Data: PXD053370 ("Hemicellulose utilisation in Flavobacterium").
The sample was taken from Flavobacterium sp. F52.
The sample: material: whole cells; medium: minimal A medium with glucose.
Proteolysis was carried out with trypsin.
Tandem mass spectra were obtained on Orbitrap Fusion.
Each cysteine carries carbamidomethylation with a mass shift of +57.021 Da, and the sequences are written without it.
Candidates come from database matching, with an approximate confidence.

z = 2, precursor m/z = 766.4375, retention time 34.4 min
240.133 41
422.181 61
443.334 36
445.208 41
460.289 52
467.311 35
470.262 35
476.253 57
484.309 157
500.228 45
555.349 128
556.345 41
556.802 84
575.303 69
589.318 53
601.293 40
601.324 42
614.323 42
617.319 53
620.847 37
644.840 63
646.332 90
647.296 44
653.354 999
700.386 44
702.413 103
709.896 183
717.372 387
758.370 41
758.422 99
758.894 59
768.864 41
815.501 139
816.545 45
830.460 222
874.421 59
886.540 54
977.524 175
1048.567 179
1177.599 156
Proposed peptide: IIKEAFIAADELAK (prob. 0.99)
Elemental formula: C71H118N16O21 | Calculated monoisotopic mass: 1530.8657 Da | Matched intensity: 74% | Cleavages seen: 10 of 13 | Source protein: Pyruvate dehydrogenase E1 component beta subunit (pdhB, A0A1G5AXS6) | Residues: 212-225
Matched peaks: [(653.354, "y12(2+)"), (717.372, "y7"), (830.460, "y8"), (709.896, "y13(2+)"), (1048.567, "y10"), (977.524, "y9"), (484.309, "b4"), (1177.599, "y11"), (815.501, "b7"), (555.349, "b5"), (702.413, "b6"), (646.332, "y6"), (575.303, "y5"), (644.840, "y12-NH3(2+)"), (886.540, "b8"), (589.318, "y11(2+)"), (601.324, "b11(2+)")]